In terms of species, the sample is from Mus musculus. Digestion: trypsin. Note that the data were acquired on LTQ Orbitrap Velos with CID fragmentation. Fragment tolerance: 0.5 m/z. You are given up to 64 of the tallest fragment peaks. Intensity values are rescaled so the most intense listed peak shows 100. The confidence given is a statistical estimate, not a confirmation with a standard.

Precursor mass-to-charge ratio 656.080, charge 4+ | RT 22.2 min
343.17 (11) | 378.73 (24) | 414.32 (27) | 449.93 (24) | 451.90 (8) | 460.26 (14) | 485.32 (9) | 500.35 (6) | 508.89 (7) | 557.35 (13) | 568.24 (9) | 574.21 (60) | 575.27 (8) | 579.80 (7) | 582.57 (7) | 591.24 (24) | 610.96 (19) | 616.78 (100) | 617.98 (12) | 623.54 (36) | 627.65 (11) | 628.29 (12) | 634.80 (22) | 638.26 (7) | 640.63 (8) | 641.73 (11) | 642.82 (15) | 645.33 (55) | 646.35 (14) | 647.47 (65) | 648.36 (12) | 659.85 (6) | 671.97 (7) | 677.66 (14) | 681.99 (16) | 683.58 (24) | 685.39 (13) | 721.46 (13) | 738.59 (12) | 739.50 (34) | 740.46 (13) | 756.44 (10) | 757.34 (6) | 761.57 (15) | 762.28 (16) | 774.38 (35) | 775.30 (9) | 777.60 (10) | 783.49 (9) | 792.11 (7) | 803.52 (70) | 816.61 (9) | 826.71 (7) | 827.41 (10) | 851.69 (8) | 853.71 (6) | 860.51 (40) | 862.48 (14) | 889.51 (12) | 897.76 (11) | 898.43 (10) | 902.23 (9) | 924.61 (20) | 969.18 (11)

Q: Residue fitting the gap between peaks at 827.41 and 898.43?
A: Gap: 71.02 | Match: alanine (A) | Residue mass: 71.04

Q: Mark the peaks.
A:
mz,ion
460.26,y4
574.21,y5 +N
645.33,y6 +A
774.38,y7 +E
451.90,y8^2+ +Q
862.48,y15^2+
969.18,y18^2+ +AAA
557.35,b3 +[+229.1629]-DVL
685.39,b4 +Q
756.44,b5 +A
827.41,b6 +A
898.43,b7 +A
681.99,b11^2+
739.50,b12^2+ +D
803.52,b13^2+ +Q
860.51,b14^2+ +N
628.29,y6-NH3
924.61,b15^2+ or y17-H2O^2+
575.27,y5 isotope
646.35,y6 isotope
775.30,y7 isotope

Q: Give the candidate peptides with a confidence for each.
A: [+229.1629]-DVLQAAAAQHQDQNQEANGEVR (confident, 99%)

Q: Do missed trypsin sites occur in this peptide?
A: None were missed.

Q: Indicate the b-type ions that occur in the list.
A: b3, b4, b5, b6, b7, b11, b12, b13 and b14.

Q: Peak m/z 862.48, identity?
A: What appears at m/z 862.48 is y15^2+, namely the last 15 residues (AQHQDQNQEANGEVR), charge 2+.